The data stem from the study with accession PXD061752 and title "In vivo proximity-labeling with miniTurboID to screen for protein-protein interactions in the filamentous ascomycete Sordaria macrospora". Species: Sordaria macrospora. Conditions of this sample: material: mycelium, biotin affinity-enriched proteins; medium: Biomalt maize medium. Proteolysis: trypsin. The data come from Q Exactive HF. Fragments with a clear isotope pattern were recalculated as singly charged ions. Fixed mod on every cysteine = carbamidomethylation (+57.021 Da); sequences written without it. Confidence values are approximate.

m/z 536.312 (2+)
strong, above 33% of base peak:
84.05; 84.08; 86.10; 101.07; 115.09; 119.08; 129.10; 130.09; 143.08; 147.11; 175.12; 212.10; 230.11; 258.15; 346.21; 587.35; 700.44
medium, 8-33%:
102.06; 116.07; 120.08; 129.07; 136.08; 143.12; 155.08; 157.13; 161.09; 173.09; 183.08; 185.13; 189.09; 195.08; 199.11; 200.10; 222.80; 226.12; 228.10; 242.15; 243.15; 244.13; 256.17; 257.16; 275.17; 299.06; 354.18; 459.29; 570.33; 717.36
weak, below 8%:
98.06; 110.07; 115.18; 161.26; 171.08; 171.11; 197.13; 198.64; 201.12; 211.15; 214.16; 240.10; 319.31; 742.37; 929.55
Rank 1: AATQIQIAQK [high, 99%]
Calculated monoisotopic mass: 1070.6084 Da
Protein's organism: Sordaria macrospora
Measured neutral mass: 1070.609 Da
Assigned peaks: 147.11 y1, 275.17 y2, 346.21 y3, 459.29 y4, 587.35 y5, 700.44 y6, 929.55 y8, 143.08 b2, 244.13 b3, 129.10 y1-H2O, 130.09 y1-NH3, 257.16 y2-H2O, 258.15 y2-NH3, 570.33 y5-NH3, 226.12 b3-H2O, 354.18 b4-H2O, 115.09 a2, 155.08 internal AT-H2O, 157.13 internal IA-CO, 173.09 internal AT, 185.13 internal IA, 200.10 internal AQ, 212.10 internal TQ-H2O, 214.16 internal QI-CO, 230.11 internal TQ, 242.15 internal QI, 84.05 imm(Q-NH3), 84.08 imm(K-NH3), 86.10 imm(L/I), 101.07 imm(Q)